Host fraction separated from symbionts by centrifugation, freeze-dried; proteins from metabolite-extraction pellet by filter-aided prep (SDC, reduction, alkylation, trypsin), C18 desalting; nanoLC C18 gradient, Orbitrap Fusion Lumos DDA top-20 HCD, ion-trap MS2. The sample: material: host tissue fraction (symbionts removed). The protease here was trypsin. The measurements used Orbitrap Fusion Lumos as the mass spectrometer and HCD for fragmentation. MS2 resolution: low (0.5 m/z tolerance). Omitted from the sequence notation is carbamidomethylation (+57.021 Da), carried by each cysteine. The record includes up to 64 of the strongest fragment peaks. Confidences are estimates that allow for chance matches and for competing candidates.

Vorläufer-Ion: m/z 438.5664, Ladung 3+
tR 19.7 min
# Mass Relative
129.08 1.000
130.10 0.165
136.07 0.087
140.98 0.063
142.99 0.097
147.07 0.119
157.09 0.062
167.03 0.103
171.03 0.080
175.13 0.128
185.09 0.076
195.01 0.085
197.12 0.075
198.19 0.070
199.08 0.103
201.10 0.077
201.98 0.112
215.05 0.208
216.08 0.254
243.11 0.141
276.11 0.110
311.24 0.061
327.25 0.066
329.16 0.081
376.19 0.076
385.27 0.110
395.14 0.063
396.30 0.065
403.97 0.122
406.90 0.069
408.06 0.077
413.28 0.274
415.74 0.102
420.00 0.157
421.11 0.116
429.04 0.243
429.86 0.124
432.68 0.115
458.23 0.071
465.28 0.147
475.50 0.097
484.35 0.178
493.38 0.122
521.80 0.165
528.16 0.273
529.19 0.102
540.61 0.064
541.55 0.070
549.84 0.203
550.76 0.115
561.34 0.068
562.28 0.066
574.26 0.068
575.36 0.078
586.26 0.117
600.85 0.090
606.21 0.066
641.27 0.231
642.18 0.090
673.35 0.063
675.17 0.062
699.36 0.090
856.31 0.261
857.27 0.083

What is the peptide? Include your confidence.
SKLESQLDHTR - 0.99

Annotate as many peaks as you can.
* 175.13 = y1 +R
* 276.11 = y2 +T
* 413.28 = y3 +H
* 528.16 = y4 +D
* 641.27 = y5 +L
* 856.31 = y7 +SQ
* 493.38 = y8++ +E
* 549.84 = y9++ +L
* 216.08 = b2 +SK
* 329.16 = b3 +L
* 458.23 = b4 +E
* 673.35 = b6 +SQ
* 157.09 = y1-H2O
* 395.14 = y3-H2O
* 376.19 = y6-H2O++
* 199.08 = b2-NH3
* 311.24 = b3-H2O
* 561.34 = b10-H2O++
* 432.68 = p-H2O+++
* 529.19 = y4 M+1
* 642.18 = y5 M+1
* 857.27 = y7 M+1